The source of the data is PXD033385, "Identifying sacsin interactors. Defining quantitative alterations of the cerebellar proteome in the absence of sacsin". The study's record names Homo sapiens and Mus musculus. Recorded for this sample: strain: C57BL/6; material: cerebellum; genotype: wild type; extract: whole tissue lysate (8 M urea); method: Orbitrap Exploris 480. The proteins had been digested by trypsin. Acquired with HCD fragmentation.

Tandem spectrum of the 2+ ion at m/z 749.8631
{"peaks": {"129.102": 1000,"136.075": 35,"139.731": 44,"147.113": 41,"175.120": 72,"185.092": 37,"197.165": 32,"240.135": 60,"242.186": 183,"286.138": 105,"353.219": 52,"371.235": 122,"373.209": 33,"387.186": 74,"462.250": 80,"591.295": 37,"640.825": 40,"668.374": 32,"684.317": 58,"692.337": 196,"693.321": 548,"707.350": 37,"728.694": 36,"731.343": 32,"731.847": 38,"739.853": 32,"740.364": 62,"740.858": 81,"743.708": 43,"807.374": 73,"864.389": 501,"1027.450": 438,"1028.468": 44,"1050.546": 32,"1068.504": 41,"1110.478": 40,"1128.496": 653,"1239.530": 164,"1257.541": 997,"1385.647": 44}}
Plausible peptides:
#1 IKETYGDTEAICR	0.99
Modifications: none | Formula: C63H103N17O23S | Intensity explained: 69% | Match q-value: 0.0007 | Precursor neutral mass: 1497.712 Da
Annotation:
136.075  Y immonium
175.120  y1
242.186  b2
353.219  b3-H2O
371.235  b3
462.250  y4
591.295  y5
684.317  y12-H2O^2+
692.337  y6
693.321  y12^2+
740.858  precursor-H2O^2+
864.389  y8
1027.450  y9
1110.478  y10-H2O
1128.496  y10
1239.530  y11-H2O
1257.541  y11
1385.647  y12